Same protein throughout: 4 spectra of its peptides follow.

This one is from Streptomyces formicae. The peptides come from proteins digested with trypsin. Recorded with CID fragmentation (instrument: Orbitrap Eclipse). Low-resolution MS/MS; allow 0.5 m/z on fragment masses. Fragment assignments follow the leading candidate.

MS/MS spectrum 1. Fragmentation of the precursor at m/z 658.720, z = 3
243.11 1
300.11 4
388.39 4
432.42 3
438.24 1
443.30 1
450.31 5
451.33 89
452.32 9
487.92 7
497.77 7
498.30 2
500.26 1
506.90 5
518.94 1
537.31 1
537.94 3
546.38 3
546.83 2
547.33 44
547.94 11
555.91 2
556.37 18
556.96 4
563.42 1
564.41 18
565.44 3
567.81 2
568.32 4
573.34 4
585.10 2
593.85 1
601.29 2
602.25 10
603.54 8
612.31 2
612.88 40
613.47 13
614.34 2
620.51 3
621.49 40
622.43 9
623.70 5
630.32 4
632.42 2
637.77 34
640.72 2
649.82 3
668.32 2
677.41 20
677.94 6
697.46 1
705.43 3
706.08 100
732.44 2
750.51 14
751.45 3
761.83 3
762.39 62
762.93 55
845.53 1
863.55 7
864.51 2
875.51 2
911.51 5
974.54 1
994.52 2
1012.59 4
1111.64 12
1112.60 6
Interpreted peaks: y1 +K[TMTpro] at 451.33, y2 +L at 564.41, y3 +G at 621.49, y4 +E at 750.51, y5 +I at 863.55, y5^2 at 432.42, b6 at 911.51, b7 +T at 1012.59, b7^2 at 506.90, b8 +V at 1111.64, b8^2 at 556.37, b9^2 +I at 612.88, b10^2 +E at 677.41, b11^2 +G at 706.08, b12^2 +L at 762.39, y2-H2O at 546.38, y4-H2O at 732.44, b7-H2O^2 at 497.77, b8-H2O^2 at 547.33, a3 at 568.32, y1 isotope at 452.32, y2 isotope at 565.44, y3 isotope at 622.43, y4 isotope at 751.45, y5 isotope at 864.51, b8 isotope at 1112.60
Assignment: [TMTpro]-SFGTDVTVIEGLK[TMTpro] (confidence 0.98)

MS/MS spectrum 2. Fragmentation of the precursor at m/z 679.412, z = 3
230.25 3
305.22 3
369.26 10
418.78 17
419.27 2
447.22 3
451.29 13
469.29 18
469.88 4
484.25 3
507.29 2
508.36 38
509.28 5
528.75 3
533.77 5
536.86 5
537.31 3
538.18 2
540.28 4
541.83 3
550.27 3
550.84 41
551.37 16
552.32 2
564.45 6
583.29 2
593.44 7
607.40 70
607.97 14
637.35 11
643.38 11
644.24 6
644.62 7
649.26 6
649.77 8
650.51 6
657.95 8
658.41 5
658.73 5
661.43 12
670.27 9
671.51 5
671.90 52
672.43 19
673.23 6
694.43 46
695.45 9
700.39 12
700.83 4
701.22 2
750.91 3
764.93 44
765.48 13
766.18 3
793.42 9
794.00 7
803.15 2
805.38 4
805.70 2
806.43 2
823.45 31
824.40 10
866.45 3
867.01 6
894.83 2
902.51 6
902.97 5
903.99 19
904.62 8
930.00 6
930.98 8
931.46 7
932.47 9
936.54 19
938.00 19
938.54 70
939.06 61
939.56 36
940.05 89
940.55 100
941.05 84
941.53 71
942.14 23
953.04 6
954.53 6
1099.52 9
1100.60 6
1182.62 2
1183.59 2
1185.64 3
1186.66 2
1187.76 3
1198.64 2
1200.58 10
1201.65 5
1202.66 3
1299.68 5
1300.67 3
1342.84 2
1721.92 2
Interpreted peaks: y1 +K[TMTpro] at 451.29, y2 +G at 508.36, y3 +E at 637.35, y4 +G at 694.43, y5 +E at 823.45, y6 +I at 936.54, y7 +Y at 1099.52, y7^2 at 550.27, y8 +T at 1200.58, y9 +V at 1299.68, y9^2 at 650.51, b1^2 +[TMTpro]-K[TMTpro] at 369.26, b2^2 +V at 418.78, b5^2 +TYI at 607.40, b6 +E at 1342.84, b6^2 at 671.90, b7^2 +G at 700.39, b8^2 +E at 764.93, b9^2 +G at 793.42, y8-H2O at 1182.62, y8-NH3 at 1183.59, y2 isotope at 509.28, y4 isotope at 695.45, y5 isotope at 824.40, y8 isotope at 1201.65, y9 isotope at 1300.67
Assignment: [TMTpro]-K[TMTpro]VTYIEGEGK[TMTpro] (confidence 0.99)

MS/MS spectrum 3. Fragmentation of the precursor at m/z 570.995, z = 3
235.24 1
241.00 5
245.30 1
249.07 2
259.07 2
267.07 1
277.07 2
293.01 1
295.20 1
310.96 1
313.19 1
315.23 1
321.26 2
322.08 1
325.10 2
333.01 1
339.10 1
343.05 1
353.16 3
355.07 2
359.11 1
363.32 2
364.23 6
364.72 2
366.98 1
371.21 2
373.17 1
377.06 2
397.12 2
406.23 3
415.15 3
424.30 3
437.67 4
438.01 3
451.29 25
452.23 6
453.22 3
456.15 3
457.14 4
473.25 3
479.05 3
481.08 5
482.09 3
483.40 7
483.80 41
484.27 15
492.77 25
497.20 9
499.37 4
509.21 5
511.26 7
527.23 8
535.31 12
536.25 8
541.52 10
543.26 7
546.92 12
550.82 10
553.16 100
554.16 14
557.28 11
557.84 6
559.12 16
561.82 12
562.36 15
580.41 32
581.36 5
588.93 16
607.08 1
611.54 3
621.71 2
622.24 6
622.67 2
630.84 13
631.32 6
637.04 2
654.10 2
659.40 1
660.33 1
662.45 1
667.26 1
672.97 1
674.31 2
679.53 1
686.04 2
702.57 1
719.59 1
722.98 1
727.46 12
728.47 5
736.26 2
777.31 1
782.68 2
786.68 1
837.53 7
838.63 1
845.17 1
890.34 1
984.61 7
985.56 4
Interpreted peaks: y1 +K[TMTpro] at 451.29, y2 +E at 580.41, y3 +F at 727.46, y3^2 at 364.23, y4^2 +F at 438.01, b5 at 837.53, b6 +F at 984.61, b6^2 at 492.77, y2-H2O at 562.36, b6-H2O^2 at 483.80, b7-H2O^2 at 557.28, a1 at 424.30, b8^2 or y8^2 at 630.84, y2 isotope at 581.36, y3 isotope at 728.47, b5 isotope at 838.63, b6 isotope at 985.56
Assignment: [TMTpro]-FNLGTFFEK[TMTpro] (confidence 0.99)

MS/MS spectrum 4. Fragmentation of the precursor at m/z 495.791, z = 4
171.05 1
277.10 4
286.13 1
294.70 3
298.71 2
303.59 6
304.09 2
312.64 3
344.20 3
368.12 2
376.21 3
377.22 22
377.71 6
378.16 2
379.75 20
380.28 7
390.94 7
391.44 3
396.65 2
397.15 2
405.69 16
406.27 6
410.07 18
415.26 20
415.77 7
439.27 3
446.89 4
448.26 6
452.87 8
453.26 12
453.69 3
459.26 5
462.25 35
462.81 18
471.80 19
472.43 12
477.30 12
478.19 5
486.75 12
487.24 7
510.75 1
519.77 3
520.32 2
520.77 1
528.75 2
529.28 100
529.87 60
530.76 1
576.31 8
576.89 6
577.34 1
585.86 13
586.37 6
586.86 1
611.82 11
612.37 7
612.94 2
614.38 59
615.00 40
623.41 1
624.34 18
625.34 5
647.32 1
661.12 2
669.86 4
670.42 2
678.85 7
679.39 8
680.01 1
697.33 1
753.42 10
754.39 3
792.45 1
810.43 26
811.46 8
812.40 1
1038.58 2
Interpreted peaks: y2^2 +HK[TMTpro] at 294.70, y3^2 +V at 344.20, y4^2 +A at 379.75, y5^2 +A at 415.26, y6^2 +I at 471.80, y7^2 +D at 529.28, y8^2 +I at 585.86, y9^2 +G at 614.38, y9^3 at 410.07, y10^2 +E at 679.39, b1 +[TMTpro]-A at 376.21, b2 +T at 477.30, b3 +F at 624.34, b4 +E at 753.42, b4^2 at 377.22, b5 +G at 810.43, b5^2 at 405.69, b6^2 +I at 462.25, b7 +D at 1038.58, b7^2 at 519.77, b8^2 +I at 576.31, b9^2 +A at 611.82, b2-H2O at 459.26, y10^3 or b6-H2O^2 at 453.26, b2 isotope at 478.19, b3 isotope at 625.34, b4 isotope at 754.39, b5 isotope at 811.46
Assignment: [TMTpro]-ATFEGIDIAAVHK[TMTpro] (confidence 0.99)

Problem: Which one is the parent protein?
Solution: Dihydrolipoyl dehydrogenase (KY5_2165, A0A291Q6R6).

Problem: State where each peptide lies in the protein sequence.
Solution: ATFEGIDIAAVHK (77-89), KVTYIEGEGK (110-119), SFGTDVTVIEGLK (193-205), FNLGTFFEK (230-238).

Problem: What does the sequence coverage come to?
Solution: Sequence coverage is 10% (45 of 462 residues).